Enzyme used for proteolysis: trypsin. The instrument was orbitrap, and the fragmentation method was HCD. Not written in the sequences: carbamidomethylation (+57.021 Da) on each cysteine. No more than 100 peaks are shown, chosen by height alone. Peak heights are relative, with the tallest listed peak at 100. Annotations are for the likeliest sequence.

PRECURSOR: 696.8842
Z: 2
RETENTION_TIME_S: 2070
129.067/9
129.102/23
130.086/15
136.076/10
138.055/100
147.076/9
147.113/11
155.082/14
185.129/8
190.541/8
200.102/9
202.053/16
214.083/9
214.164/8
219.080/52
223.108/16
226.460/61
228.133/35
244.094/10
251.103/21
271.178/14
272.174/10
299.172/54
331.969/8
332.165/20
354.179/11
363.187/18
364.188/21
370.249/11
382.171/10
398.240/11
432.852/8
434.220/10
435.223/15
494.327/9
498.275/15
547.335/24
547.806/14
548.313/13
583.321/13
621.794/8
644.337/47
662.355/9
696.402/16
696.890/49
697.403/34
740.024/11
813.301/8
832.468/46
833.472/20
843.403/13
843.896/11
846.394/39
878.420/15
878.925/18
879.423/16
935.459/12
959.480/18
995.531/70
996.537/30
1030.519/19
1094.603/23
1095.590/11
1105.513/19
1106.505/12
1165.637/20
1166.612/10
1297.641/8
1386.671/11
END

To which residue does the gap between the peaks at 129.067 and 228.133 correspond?
The interval measures 99.066 and matches valine (V), residue mass 99.068.

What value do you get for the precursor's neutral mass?
That works out to 1391.754 Da: (m/z − 1.00728) × 2.

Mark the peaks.
y2 272.174, y4 547.335, y5 662.355, y7 832.468, y8 995.531, y8++ 498.275, y9 1094.603, y9++ 547.806, y10 1165.637, y10++ 583.321, b2 129.067, b3 228.133, b4 299.172, b5 398.240, a4 271.178, parent++ 696.890, Y immonium 136.076, y7 M+1 833.472, y8 M+1 996.537

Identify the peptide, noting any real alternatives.
GAVAVYGIDKFPR
Posterior probability: 99%

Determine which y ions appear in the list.
y2, y4, y5, y7, y8, y9 and y10.

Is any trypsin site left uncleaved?
1 found, after K10.

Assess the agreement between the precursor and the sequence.
Error in ppm: -1.6 (calculated m/z 696.8853).